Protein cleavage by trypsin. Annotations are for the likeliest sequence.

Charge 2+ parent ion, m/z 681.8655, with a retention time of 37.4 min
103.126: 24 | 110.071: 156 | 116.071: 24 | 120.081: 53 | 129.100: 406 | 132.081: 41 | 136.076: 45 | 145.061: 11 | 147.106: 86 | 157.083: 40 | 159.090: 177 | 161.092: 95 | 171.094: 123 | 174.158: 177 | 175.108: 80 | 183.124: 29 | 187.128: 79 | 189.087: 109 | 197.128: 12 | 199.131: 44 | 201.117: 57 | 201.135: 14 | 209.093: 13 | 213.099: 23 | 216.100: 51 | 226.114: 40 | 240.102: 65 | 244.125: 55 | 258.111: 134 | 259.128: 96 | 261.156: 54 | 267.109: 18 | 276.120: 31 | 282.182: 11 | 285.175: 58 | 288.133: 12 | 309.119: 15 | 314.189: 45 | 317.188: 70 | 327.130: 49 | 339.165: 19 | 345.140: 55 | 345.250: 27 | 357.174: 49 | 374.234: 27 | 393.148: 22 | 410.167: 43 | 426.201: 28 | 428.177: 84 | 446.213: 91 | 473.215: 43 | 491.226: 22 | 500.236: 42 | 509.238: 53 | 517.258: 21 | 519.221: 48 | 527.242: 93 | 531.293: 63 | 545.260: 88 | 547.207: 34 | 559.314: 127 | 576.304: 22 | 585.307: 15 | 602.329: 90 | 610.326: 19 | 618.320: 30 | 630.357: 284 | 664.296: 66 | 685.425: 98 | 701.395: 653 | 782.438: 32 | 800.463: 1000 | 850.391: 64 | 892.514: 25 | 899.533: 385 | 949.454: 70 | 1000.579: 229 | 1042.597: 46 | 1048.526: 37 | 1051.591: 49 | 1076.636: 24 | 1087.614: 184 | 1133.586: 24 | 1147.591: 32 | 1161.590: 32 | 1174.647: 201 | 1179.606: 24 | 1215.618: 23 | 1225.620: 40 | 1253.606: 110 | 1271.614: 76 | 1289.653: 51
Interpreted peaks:
ion	m/z
a2	161.092
b2	189.087
b3-H2O	258.111
b3	276.120
b4-H2O	345.140
b6-H2O	545.260
y5	559.314
y6	630.357
y7	701.395
y8	800.463
y9	899.533
y10	1000.579
y11	1087.614
y12	1174.647
Possible peptides:
#1 TSSSTVVAALEAAR, 99%
Modified residues: none; Elemental formula: C56H99N17O22; Theoretical neutral mass: 1361.7151 Da; Explained intensity: 46%; Measured neutral mass: 1361.716 Da; Peptide ends: one end was not made by the enzyme